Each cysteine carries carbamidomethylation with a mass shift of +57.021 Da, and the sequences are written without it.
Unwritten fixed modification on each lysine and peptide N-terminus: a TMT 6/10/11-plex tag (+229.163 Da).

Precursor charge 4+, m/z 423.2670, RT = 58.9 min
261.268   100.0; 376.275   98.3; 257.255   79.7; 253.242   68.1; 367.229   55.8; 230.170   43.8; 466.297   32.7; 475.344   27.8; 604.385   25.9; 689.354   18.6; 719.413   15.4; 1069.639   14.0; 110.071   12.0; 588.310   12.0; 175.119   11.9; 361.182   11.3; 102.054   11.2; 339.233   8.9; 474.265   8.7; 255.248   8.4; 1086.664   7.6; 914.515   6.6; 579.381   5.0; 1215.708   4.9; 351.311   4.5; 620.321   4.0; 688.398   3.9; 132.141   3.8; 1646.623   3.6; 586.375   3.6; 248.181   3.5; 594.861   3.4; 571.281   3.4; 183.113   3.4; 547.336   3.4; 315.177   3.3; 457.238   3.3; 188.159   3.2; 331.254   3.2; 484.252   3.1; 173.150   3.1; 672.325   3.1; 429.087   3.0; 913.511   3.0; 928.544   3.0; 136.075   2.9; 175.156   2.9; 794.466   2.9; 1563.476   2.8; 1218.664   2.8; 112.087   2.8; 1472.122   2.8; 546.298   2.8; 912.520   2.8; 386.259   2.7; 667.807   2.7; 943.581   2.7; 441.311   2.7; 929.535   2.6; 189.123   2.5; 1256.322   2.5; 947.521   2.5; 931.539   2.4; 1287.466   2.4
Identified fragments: 376.275 (y_1+ +K); 475.344 (y_2+ +V); 604.385 (y_3+ +E); 719.413 (y_4+ +D); 947.521 (y_6+ +LD); 474.265 (y_6++); 1086.664 (b_5+); 1215.708 (b_6+ +E); 586.375 (y_3-H2O+); 1069.639 (b_5-NH3+); 102.054 (imm. E); 112.087 (imm. R-NH3); 230.170 (intact tag)
Plausible peptides:
* KRLDDEVK (confidence 0.99)
Modifications: only the fixed ones; Molecular formula: C66[13C]12H135N16[15N]3O21; Theoretical neutral mass: 1689.0394 Da; Matched intensity: 33%; Bond coverage: 5 of 7; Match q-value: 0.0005; Source protein: Ribosome-binding protein 1 (MGAL_10B058790, A0A8B6CZE9); Residues the ladder does not order: K1-R2, L3-D4

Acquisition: The sample originates from Mytilus galloprovincialis. Sample details: run type: fraction series; material: gills; mixed conditions: control, solvent control (acetone) and TDCPP 10 µg/L at 7 and 28 days; extract: high pH reversed-phase peptide fraction; fraction: fraction 5. Proteins were digested with trypsin. Tandem mass spectra were obtained on LTQ Orbitrap Elite.